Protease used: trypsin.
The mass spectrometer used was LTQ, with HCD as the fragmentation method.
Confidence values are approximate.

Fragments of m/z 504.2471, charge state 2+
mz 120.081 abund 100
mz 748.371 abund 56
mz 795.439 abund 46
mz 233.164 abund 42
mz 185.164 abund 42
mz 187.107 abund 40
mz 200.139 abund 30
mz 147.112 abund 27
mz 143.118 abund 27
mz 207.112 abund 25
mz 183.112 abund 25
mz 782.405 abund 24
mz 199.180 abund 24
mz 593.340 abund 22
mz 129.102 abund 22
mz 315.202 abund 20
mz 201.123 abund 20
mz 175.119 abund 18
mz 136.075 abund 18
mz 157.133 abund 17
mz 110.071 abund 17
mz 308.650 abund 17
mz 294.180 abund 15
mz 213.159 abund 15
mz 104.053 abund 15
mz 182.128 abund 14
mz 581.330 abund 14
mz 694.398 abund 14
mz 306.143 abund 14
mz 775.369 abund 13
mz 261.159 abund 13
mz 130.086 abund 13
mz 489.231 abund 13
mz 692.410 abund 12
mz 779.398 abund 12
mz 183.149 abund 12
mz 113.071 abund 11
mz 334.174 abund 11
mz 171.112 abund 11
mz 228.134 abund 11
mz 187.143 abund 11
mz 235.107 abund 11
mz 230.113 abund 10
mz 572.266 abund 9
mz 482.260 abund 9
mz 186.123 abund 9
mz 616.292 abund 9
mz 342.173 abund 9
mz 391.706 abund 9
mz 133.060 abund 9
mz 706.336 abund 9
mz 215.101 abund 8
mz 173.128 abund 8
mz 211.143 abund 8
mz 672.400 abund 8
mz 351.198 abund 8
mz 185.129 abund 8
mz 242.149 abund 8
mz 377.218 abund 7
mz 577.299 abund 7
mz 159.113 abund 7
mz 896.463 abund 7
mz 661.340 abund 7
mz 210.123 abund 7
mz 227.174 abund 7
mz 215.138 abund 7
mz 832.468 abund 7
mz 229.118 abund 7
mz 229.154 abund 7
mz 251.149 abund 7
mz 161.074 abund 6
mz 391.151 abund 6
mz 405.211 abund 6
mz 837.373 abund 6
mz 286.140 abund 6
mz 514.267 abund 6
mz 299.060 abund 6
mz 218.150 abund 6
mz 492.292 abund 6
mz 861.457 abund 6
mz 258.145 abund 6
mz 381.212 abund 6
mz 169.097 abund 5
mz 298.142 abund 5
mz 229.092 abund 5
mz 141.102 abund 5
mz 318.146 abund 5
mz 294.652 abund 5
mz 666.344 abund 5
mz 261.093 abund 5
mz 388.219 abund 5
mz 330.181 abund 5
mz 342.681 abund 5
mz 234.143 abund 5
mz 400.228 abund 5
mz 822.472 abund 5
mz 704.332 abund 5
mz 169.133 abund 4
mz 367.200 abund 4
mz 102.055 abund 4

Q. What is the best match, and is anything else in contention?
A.
  GLMEFDPAK 98%

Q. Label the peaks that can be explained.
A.
* 147.112 = y1+ +K
* 218.150 = y2+ +A
* 315.202 = y3+ +P
* 577.299 = y5+ +FD
* 706.336 = y6+ +E
* 837.373 = y7+ +M
* 171.112 = b2+ +GL
* 129.102 = y1-H2O+
* 130.086 = y1-NH3+
* 200.139 = y2-H2O+
* 201.123 = y2-NH3+
* 143.118 = a2+
* 102.055 = imm. E
* 104.053 = imm. M
* 120.081 = imm. F

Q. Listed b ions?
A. b2.

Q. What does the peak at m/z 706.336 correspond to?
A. At m/z 706.336 the ion is y6+, which denotes the last 6 residues (EFDPAK), charge 1+.

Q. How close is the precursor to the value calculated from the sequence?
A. The mass error is +0.3 ppm, as the calculated m/z is 504.2470.

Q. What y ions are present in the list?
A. y1, y2, y3, y5, y6 and y7.